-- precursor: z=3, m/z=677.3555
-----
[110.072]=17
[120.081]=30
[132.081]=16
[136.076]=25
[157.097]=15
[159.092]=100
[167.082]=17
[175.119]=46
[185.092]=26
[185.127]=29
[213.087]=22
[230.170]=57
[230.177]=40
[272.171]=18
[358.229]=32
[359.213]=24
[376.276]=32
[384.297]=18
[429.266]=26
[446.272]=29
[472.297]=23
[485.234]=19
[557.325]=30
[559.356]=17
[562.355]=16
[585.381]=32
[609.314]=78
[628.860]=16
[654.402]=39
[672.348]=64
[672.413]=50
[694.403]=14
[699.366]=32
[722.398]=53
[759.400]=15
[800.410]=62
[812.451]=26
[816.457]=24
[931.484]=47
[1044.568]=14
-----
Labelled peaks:
175.12: y1 +R
446.27: y4 +SIA
559.36: y5 +L
816.46: y7 +EQ
931.48: y8 +D
1044.57: y9 +L
358.23: b1 +(tmt)-Q
429.27: b2 +A
557.33: b3 +Q
672.35: b4 +D
800.41: b5 +Q
159.09: imm. W
230.17: tag ion
Candidate peptides: {"(tmt)-QAQDQWLDEQLSIAR": 0.99}
Formula: C85[13C]4H141N24[15N]O29; Monoisotopic mass: 2029.0432 Da; Mass error: +0.7 ppm; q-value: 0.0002; Species: Homo sapiens; Order not fixed by the main ion series: E9-Q10, S12-A14

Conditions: Organism(s): Homo sapiens. The protease used was trypsin. The instrument was Q Exactive HF, and the fragmentation method was HCD.